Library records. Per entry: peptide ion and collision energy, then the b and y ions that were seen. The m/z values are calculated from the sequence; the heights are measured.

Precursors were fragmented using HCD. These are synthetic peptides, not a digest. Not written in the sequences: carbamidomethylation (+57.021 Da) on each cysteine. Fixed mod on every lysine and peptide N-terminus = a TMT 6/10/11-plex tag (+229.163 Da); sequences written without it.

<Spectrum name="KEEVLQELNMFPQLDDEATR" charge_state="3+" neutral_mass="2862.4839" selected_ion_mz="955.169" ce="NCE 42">
<ions>
<p mz="175.1190" intensity="23" label="y1"/>
<p mz="276.1666" intensity="5" label="y2"/>
<p mz="347.2037" intensity="16" label="y3"/>
<p mz="358.7390" intensity="15" label="b2 2+"/>
<p mz="423.2603" intensity="77" label="b3 2+"/>
<p mz="472.7945" intensity="48" label="b4 2+"/>
<p mz="476.2463" intensity="47" label="y4"/>
<p mz="522.7515" intensity="2" label="y9 2+"/>
<p mz="529.3365" intensity="52" label="b5 2+"/>
<p mz="587.4281" intensity="9" label="b1"/>
<p mz="591.2733" intensity="40" label="y5"/>
<p mz="593.3658" intensity="87" label="b6 2+"/>
<p mz="657.8871" intensity="100" label="b7 2+"/>
<p mz="706.3002" intensity="9" label="y6"/>
<p mz="714.4291" intensity="24" label="b8 2+"/>
<p mz="716.4707" intensity="9" label="b2"/>
<p mz="771.4506" intensity="25" label="b9 2+"/>
<p mz="819.3843" intensity="17" label="y7"/>
<p mz="845.5133" intensity="27" label="b3"/>
<p mz="944.5817" intensity="20" label="b4"/>
<p mz="947.4429" intensity="7" label="y8"/>
<p mz="1044.4956" intensity="55" label="y9"/>
<p mz="1057.6658" intensity="17" label="b5"/>
<p mz="1185.7244" intensity="9" label="b6"/>
<p mz="1191.5641" intensity="12" label="y10"/>
<p mz="1314.7670" intensity="7" label="b7"/>
<p mz="1322.6045" intensity="6" label="y11"/>
<p mz="1436.6475" intensity="4" label="y12"/>
</ions>
</Spectrum>

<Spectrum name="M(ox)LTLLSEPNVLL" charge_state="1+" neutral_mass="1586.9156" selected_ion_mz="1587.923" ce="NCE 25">
<ions>
<p mz="377.2056" intensity="3" label="b1"/>
<p mz="490.2897" intensity="4" label="b2"/>
<p mz="555.3501" intensity="7" label="y5"/>
<p mz="591.3373" intensity="7" label="b3"/>
<p mz="704.4214" intensity="19" label="b4"/>
<p mz="817.5055" intensity="40" label="b5"/>
<p mz="884.5088" intensity="2" label="y8"/>
<p mz="904.5375" intensity="21" label="b6"/>
<p mz="997.5928" intensity="1" label="y9"/>
<p mz="1033.5801" intensity="100" label="b7"/>
<p mz="1130.6328" intensity="3" label="b8"/>
<p mz="1244.6758" intensity="6" label="b9"/>
<p mz="1343.7443" intensity="26" label="b10"/>
<p mz="1456.8282" intensity="22" label="b11"/>
</ions>
</Spectrum>

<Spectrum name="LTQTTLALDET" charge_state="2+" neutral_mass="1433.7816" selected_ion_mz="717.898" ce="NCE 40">
<ions>
<p mz="120.0655" intensity="15" label="y1"/>
<p mz="249.1081" intensity="3" label="y2"/>
<p mz="343.2543" intensity="37" label="b1"/>
<p mz="444.3019" intensity="29" label="b2"/>
<p mz="572.3605" intensity="45" label="b3"/>
<p mz="673.4082" intensity="45" label="b4"/>
<p mz="774.4559" intensity="100" label="b5"/>
<p mz="887.5400" intensity="46" label="b6"/>
<p mz="958.5771" intensity="48" label="b7"/>
<p mz="1071.6611" intensity="3" label="b8"/>
<p mz="1186.6881" intensity="3" label="b9"/>
</ions>
</Spectrum>